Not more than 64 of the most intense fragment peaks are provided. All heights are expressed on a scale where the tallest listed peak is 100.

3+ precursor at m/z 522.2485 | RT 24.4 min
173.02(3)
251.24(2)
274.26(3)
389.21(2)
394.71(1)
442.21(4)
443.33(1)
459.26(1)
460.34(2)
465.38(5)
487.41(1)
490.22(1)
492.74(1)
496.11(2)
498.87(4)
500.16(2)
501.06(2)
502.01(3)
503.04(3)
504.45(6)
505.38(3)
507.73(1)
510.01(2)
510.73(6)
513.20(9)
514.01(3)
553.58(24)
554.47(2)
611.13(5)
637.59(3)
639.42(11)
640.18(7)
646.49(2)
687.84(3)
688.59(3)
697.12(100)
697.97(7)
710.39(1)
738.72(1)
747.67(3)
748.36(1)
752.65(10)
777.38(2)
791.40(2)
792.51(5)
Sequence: ATDGDTRAPYNEVR (prob. 99%)
PTMs: none; Mass error: -2.6 ppm; Share of listed intensity explained: 55%; Bond coverage: 4 of 13; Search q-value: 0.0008; Source protein: Cadherin domain-containing protein (A0A8W8I323); Position in protein: 2239-2252; Species: Magallana gigas
Marked peaks:
173.02(3) <b2>
251.24(2) <?>
274.26(3) <y2>
389.21(2) <?>
394.71(1) <?>
442.21(4) <b5-H2O>
443.33(1) <b5-H2O isotope>
459.26(1) <?>
460.34(2) <b5>
465.38(5) <?>
487.41(1) <?>
490.22(1) <?>
492.74(1) <?>
496.11(2) <?>
498.87(4) <?>
500.16(2) <?>
501.06(2) <?>
502.01(3) <?>
503.04(3) <?>
504.45(6) <?>
505.38(3) <?>
507.73(1) <?>
510.01(2) <?>
510.73(6) <?>
513.20(9) <?>
514.01(3) <?>
553.58(24) <y9++>
554.47(2) <?>
611.13(5) <?>
637.59(3) <?>
639.42(11) <y11++>
640.18(7) <?>
646.49(2) <?>
687.84(3) <?>
688.59(3) <?>
697.12(100) <y12++>
697.97(7) <?>
710.39(1) <?>
738.72(1) <?>
747.67(3) <?>
748.36(1) <?>
752.65(10) <?>
777.38(2) <?>
791.40(2) <?>
792.51(5) <?>

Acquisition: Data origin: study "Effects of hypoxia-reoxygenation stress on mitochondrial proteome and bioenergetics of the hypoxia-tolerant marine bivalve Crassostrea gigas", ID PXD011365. Sampled organism(s): Magallana gigas. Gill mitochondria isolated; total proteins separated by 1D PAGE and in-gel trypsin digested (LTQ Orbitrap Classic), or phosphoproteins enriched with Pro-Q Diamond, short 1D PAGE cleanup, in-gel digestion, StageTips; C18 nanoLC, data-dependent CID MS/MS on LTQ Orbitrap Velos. Experimental condition: material: gill mitochondria. Cleaved with trypsin. Acquired with CID fragmentation. Fragment m/z values are accurate only to about 0.5.